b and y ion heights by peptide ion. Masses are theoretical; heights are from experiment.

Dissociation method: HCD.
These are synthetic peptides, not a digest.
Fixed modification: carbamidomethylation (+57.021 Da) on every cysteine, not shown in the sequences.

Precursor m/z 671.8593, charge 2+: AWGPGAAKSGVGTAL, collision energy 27
132.102 [1292] y1
203.139 [4558] y2
258.124 [7461] b2
304.187 [627] y3
315.145 [2676] b3
361.208 [856] y4
412.198 [392] b4
460.277 [220] y5
491.759 [110] b11^2+
514.790 [10000] y12^2+
517.298 [233] y6
540.257 [2595] b6
543.301 [7378] y13^2+
570.793 [1409] b13^2+
604.330 [627] y7
606.312 [1500] b14^2+
611.294 [1287] b7
636.341 [1138] y14^2+
732.425 [2030] y8
739.389 [251] b8
803.462 [3987] y9
826.421 [733] b9
874.499 [1076] y10
883.442 [2114] b10
931.521 [1786] y11
982.510 [1603] b11
1028.573 [3850] y12
1039.532 [619] b12
1085.595 [7954] y13
1140.580 [1076] b13
1211.617 [330] b14

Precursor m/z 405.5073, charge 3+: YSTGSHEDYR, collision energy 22
175.119 [75] y1
251.103 [925] b2
317.135 [36] b6^2+
338.182 [720] y2
360.159 [531] y5^2+
381.656 [24] b7^2+
403.675 [500] y6^2+
432.186 [1617] y7^2+
453.209 [251] y3
482.710 [7168] y8^2+
526.226 [10000] y9^2+
582.252 [538] y4
719.311 [213] y5
806.343 [67] y6
863.364 [195] y7
877.332 [28] b8

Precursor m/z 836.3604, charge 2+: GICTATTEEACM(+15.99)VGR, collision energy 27
171.113 [487] b2
175.119 [921] y1
232.140 [3691] y2
331.143 [2791] b3
331.209 [923] y3
503.228 [1086] b5
638.275 [1826] y5
709.312 [3523] y6
751.308 [4563] y13^2+
838.355 [3982] y7
967.397 [4631] y8
1068.445 [6362] y9
1169.493 [10000] y10
1240.530 [3469] y11
1341.577 [3884] y12

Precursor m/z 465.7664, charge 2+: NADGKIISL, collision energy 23
132.102 [2081] y1
186.087 [5596] b2
219.134 [5449] y2
301.114 [539] b3
332.218 [316] y3
356.703 [73] b7^2+
358.136 [109] b4
400.219 [328] b8^2+
408.745 [385] y8^2+
445.302 [141] y4
486.231 [227] b5
573.397 [214] y5
599.315 [1190] b6
630.419 [2759] y6
712.399 [3611] b7
745.445 [10000] y7
799.431 [1514] b8
816.483 [1208] y8

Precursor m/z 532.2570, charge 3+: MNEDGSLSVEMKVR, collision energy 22
175.119 [220] y1
246.091 [2927] b2
375.133 [1090] b3
424.737 [634] y7^2+
481.279 [610] y8^2+
524.795 [289] y9^2+
553.305 [3699] y10^2+
610.819 [3970] y11^2+
662.365 [626] y5
675.340 [8247] y12^2+
732.362 [10000] y13^2+
848.466 [845] y7

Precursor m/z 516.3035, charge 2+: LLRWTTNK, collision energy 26
147.113 [5190] y1
227.175 [1124] b2
261.156 [4199] y2
362.203 [1406] y3
383.277 [2185] b3
403.219 [599] y6^2+
443.251 [332] b7^2+
459.761 [1313] y7^2+
463.251 [559] y4
569.356 [1209] b4
649.330 [1240] y5
670.404 [3245] b5
771.451 [6719] b6
805.432 [2220] y6
885.494 [10000] b7
918.516 [676] y7